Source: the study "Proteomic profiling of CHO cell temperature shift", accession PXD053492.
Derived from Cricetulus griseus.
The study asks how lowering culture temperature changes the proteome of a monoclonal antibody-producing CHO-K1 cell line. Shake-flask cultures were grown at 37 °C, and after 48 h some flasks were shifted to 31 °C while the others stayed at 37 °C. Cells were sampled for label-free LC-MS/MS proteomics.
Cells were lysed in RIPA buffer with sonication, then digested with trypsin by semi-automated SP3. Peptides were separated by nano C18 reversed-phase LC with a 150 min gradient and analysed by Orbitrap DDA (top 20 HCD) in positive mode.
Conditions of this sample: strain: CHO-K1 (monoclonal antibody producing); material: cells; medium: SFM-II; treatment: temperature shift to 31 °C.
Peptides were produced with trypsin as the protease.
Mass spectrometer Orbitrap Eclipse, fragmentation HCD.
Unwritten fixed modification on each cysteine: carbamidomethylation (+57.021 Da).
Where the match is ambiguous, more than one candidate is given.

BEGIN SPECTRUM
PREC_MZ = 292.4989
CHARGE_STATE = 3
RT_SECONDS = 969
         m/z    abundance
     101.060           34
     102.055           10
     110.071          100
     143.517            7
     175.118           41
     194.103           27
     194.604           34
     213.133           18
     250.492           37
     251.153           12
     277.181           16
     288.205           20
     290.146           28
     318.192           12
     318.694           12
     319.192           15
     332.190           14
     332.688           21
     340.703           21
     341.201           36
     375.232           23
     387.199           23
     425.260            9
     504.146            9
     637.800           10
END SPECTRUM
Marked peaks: 175.118 = y1+ +R, 288.205 = y2+ +L, 425.260 = y3+ +H, 213.133 = y3++, 251.153 = b2+ +HL, 102.055 = imm E, 110.071 = imm H
Rank 1: HLAEHLR [85%]
Mods: none
Formula: C38H62N14O10
Monoisotopic mass: 874.4773 Da
Mass error: -2.8 ppm
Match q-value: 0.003
Observed mass: 874.475 Da
Order not shown by the fragments: H1-L2, A3-E4